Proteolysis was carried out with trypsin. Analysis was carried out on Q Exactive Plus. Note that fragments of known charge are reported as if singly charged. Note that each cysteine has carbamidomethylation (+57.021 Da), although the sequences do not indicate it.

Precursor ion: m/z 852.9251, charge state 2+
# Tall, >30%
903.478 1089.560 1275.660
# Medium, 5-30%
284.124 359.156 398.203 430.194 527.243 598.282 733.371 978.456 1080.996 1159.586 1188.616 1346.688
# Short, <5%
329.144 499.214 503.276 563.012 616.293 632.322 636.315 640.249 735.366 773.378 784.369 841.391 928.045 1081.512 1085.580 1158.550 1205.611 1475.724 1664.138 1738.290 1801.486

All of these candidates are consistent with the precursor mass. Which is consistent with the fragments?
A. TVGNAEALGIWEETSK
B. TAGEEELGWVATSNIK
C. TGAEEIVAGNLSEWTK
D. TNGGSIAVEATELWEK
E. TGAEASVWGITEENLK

Select E (TGAEASVWGITEENLK).

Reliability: 99%
Peaks accounted for:
- int GAEA, 329.144
- b4, 359.156
- b5, 430.194
- b6-H2O, 499.214
- y4, 503.276
- b7-H2O, 598.282
- b7, 616.293
- y5, 632.322
- y6, 733.371
- b8-H2O, 784.369
- b9-H2O, 841.391
- y8, 903.478
- y9, 1089.560
- y10, 1188.616
- y11, 1275.660
- y12, 1346.688
- y13, 1475.724